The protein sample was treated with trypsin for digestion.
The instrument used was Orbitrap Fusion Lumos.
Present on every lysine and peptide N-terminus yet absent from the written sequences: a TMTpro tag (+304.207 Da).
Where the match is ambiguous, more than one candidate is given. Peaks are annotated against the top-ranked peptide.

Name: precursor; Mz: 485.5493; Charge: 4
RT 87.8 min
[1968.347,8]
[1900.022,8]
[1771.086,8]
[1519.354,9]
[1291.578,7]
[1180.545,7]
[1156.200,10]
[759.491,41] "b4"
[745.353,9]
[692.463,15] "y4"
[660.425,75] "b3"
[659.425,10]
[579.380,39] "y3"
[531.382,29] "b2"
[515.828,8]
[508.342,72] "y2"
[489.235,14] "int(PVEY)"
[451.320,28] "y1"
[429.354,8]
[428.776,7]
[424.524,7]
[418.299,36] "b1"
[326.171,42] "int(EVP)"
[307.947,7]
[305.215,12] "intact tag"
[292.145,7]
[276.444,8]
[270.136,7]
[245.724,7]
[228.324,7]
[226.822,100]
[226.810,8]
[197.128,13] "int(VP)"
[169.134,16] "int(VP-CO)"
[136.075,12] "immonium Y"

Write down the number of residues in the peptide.
Its length is 12 residues.

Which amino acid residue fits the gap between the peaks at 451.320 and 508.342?
gap=57.022; residue=glycine (G); residue mass=57.021

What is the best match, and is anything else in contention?
LIEVPVEYIAGK
Chance of being right: 99%

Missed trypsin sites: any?
Zero missed sites.

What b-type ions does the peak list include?
b1, b2, b3 and b4.

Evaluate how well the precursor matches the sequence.
Against the calculated m/z of 485.5495, the error is -0.3 ppm.